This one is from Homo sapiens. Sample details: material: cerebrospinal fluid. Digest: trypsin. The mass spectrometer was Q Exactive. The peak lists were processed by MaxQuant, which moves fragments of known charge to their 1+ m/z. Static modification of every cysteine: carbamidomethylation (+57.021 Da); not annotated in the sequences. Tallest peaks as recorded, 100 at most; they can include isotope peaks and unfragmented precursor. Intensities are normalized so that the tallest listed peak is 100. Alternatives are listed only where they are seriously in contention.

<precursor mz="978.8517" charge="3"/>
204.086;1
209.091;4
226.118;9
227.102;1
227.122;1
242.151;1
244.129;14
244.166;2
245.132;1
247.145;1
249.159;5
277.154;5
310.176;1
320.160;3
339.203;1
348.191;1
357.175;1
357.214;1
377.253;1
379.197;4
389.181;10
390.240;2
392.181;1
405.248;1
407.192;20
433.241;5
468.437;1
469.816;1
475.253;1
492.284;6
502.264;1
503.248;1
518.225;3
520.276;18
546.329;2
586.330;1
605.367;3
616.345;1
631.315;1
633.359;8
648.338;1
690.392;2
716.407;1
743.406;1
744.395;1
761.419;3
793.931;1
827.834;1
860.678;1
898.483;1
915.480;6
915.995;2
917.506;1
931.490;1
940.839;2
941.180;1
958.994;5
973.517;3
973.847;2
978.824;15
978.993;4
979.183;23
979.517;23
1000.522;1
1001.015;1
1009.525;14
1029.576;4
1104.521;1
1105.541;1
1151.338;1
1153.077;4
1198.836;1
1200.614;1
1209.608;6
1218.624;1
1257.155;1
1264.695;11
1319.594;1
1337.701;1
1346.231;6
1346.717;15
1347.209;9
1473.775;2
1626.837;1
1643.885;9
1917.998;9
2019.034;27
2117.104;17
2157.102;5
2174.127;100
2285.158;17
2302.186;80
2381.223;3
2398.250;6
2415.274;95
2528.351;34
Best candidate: DKYILQGVTSWGLGCARPNKPGVYVR (0.99)
Molecular formula: C132H208N38O36S | Monoisotopic mass: 2933.5334 Da | Precursor mass error: -0.0 ppm | Explained intensity: 74% | Bond coverage: 14 of 25 | From protein: Plasminogen (PLG, P00747) | Protein positions: 770-795 | Organism: Homo sapiens | Residues the ladder does not order: D1-K2, G14-R17, P18-K20, P21-R26
Assignments:
b2-H2O 226.12
b2-NH3 227.10
b2-H2O isotope 227.12
int(LQ) 242.15
b2 244.13
b2 isotope 245.13
int(YI-CO) 249.16
int(YI) 277.15
int(GVY) 320.16
a3 379.20
b3-H2O 389.18
int(YIL) 390.24
int(KYI) 405.25
b3 407.19
a4 492.28
b4-H2O 502.26
b4-NH3 503.25
b4 520.28
a5 605.37
b5 633.36
y6 690.39
b6-H2O 743.41
b6-NH3 744.40
b6 761.42
y14^2 793.93
y16^2 915.48
b8 917.51
y17^2 958.99
y18-H2O^2 1000.52
y18-NH3^2 1001.02
y18^2 1009.53
y9 1029.58
y23^2 1264.70
y24-NH3^2 1337.70
y13 1473.78
y15-NH3 1626.84
y15 1643.89
y19 2117.10
y20-NH3 2157.10
y20 2174.13
y21-NH3 2285.16
y21 2302.19
b22-H2O 2381.22
y22-NH3 2398.25
y22 2415.27
y23 2528.35